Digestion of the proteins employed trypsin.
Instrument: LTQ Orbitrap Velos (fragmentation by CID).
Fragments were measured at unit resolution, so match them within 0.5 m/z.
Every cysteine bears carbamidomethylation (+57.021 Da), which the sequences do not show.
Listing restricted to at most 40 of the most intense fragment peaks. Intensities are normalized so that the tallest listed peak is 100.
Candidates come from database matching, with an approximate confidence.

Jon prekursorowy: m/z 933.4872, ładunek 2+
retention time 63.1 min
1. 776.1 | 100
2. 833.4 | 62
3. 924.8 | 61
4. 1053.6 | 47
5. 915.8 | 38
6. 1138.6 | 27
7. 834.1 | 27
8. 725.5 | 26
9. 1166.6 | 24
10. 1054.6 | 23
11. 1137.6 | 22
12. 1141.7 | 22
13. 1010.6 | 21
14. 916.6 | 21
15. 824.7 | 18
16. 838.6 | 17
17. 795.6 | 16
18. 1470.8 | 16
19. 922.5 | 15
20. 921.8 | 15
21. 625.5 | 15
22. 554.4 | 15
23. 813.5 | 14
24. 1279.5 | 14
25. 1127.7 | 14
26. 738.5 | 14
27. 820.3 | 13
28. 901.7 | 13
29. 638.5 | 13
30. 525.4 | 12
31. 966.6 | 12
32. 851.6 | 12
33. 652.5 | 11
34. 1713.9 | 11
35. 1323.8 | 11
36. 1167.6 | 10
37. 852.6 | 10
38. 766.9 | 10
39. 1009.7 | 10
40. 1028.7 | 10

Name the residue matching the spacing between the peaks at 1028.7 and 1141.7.
The spacing of 113.0 matches leucine or isoleucine (L/I), whose residue mass is 113.1.

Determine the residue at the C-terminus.
The residue is lysine (K).

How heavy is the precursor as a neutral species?
1864.960 Da, which is the difference m/z − 1.00728 multiplied by 2.

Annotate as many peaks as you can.
y4	525.4
y5 +L	638.5
y6 +S	725.5
y7 +L	838.6
y8 +Q	966.6
y9 +S	1053.6
y10 +L	1166.6
y15^2	833.4
b8	813.5
b10 +SQ	1028.7
b11 +L	1141.7
b14 +SLE	1470.8
b16 +DQ	1713.9
y15-H2O^2	824.7
b8-H2O	795.6
b10-H2O	1010.6
b13-H2O	1323.8
parent-H2O^2	924.8
y9 13C	1054.6
y10 13C	1167.6

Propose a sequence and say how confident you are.
AELGTDLLSQLSLEDQK(+6.02), 0.90

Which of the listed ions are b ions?
b8, b10, b11, b14 and b16.

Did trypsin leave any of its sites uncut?
Count: 0.